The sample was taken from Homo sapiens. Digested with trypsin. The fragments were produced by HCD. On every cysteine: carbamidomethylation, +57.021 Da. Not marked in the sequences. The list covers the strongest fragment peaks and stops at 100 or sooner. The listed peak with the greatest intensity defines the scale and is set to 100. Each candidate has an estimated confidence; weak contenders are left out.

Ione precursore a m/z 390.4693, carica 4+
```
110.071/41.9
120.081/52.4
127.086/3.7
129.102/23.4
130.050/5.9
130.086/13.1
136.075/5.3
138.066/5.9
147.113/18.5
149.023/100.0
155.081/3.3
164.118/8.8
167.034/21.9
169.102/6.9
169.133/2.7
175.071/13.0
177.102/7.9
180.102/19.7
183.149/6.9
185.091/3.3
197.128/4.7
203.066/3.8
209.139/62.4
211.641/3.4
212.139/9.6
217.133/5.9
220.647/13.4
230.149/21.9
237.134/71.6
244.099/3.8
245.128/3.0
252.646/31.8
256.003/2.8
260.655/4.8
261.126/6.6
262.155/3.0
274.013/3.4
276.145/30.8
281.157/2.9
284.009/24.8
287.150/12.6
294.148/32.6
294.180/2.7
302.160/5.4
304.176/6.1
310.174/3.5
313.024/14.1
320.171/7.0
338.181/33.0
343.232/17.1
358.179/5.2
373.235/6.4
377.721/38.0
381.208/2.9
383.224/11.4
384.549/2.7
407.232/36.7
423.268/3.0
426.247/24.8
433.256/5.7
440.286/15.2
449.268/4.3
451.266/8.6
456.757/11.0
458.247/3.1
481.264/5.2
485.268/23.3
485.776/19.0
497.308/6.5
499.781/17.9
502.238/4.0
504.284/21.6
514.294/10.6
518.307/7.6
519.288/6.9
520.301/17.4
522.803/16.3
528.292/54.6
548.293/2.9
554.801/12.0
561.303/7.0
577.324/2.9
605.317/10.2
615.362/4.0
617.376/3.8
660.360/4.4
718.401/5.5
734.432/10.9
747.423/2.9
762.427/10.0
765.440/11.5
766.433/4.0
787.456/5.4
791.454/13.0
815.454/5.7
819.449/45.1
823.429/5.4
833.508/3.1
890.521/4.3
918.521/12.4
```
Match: HVTLFRPFGPLM(ox)K
Estimated confidence: 99%
Modifications: oxidation on M12
Monoisotopic mass: 1557.8490 Da
Precursor mass error: -0.6 ppm
Bonds covered: 11 of 12
Protein's organism: Homo sapiens
Annotation:
Imm-H 110.07
Imm-F 120.08
GP-CO internal 127.09
y1-H2O 129.10
y1-NH3 130.09
y1 147.11
GP internal 155.08
a2 209.14
b4-H2O^2 217.13
y4-CH4SO^2 220.65
y2-CH4SO 230.15
b2 237.13
PF internal 245.13
y4^2 252.65
LM(ox) internal 261.13
y5^2 281.16
y2 294.15
FR internal 304.18
b3-H2O 320.17
b3 338.18
y3-CH4SO 343.23
PLM(ox) internal 358.18
b6^2 377.72
y3 407.23
a4 423.27
b7^2 426.25
b4-H2O 433.26
y4-CH4SO 440.29
y8-CH4SO^2 449.27
b4 451.27
RPFG internal 458.25
y8^2 481.26
y5-CH4SO 497.31
b8^2 499.78
y4 504.28
TLFR internal 518.31
b9-H2O^2 519.29
y9-CH4SO^2 522.80
b9^2 528.29
FRPF internal 548.29
y9^2 554.80
y5 561.30